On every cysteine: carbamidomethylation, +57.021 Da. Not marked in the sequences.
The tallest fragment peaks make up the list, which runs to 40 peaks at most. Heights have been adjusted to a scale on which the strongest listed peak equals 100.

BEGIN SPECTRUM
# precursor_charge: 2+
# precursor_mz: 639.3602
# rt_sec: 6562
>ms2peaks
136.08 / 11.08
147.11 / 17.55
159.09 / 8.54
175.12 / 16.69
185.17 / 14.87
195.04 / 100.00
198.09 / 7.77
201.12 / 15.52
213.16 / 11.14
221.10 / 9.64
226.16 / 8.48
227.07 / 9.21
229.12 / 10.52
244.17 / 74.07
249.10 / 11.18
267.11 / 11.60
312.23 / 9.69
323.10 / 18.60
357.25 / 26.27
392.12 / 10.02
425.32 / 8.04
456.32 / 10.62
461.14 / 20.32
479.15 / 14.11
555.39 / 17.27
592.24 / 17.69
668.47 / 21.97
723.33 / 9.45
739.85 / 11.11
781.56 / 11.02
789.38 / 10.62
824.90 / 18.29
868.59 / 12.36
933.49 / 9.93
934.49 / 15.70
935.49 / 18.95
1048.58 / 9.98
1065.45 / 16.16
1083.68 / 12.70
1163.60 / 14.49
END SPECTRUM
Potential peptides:
1. GDQSSLIVVLPK with a sodium ion in place of a proton (+21.982 Da); the site is not settled (confidence 90%)
Interpreted peaks: 147.11 (y(1)), 185.17 (int IV-CO), 195.04 (b(2)), 201.12 (int SL), 213.16 (int IV), 226.16 (y(2)-H2O), 244.17 (y(2)), 312.23 (int IVV), 323.10 (b(3)), 357.25 (y(3)), 392.12 (b(4)-H2O), 425.32 (int LIVV), 456.32 (y(4)), 479.15 (b(5)-H2O), 555.39 (y(5)), 592.24 (b(6)-H2O), 668.47 (y(6)), 723.33 (b(7)), 781.56 (y(7)), 868.59 (y(8)), 1083.68 (y(10))

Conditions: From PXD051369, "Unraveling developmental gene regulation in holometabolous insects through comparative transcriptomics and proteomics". Sample source (organism): Bombyx mori. Sample details: material: whole animal; time: pupa, day 3 post-pupation; stage: pupa. The protease used was trypsin. Instrument = Orbitrap Exploris 480; fragmentation = HCD.